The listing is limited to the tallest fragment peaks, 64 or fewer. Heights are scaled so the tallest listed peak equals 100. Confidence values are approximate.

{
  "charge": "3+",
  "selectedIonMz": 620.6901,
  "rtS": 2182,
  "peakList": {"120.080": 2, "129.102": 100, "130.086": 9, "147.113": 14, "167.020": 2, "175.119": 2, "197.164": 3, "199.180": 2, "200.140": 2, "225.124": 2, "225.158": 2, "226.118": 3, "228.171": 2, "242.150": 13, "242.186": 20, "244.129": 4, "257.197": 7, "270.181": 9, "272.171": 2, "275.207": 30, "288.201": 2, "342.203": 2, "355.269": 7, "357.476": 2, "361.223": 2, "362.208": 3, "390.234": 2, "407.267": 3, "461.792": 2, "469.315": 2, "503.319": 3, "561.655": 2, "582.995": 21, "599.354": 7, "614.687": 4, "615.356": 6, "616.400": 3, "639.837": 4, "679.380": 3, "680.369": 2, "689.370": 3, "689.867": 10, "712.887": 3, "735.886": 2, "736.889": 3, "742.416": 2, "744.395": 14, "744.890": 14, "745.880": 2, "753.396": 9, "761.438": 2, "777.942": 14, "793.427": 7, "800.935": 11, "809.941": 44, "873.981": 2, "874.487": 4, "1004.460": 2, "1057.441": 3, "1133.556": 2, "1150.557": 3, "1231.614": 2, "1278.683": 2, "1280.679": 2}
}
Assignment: LKIQVKEM[Oxidation]EELLDKK, 99%
Chemical formula: C82H146N20O26S; Calculated monoisotopic mass: 1859.0438 Da; Precursor mass error: +2.5 ppm; Share of listed intensity explained: 82%; Backbone bonds with an ion: 12 of 14; Organism: Homo sapiens; Observed mass: 1859.048 Da; Order taken from the database: E7-M8
What each peak is:
m/z 129.102: y1-H2O
m/z 130.086: y1-NH3
m/z 147.113: y1
m/z 225.158: b2-NH3
m/z 228.171: internal VK
m/z 242.150: internal IQ
m/z 242.186: b2
m/z 244.129: internal DK
m/z 257.197: y2-H2O
m/z 275.207: y2
m/z 342.203: internal LLD
m/z 355.269: b3
m/z 390.234: y3
m/z 469.315: internal KIQV
m/z 503.319: y4
m/z 582.995: y14^3
m/z 599.354: precursor-CH4SO^3
m/z 614.687: precursor-H2O^3
m/z 616.400: y5
m/z 639.837: y10^2
m/z 679.380: b11^2
m/z 680.369: y11-H2O^2
m/z 689.370: y11^2
m/z 744.395: y12-H2O^2
m/z 744.890: y12-NH3^2
m/z 753.396: y12^2
m/z 777.942: y13-CH4SO^2
m/z 793.427: b13^2
m/z 800.935: y13-H2O^2
m/z 809.941: y13^2
m/z 873.981: y14^2
m/z 874.487: y7
m/z 1133.556: y9-NH3
m/z 1150.557: y9

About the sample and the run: Organism: Homo sapiens. Cleaved with trypsin. Fragmentation was carried out by HCD.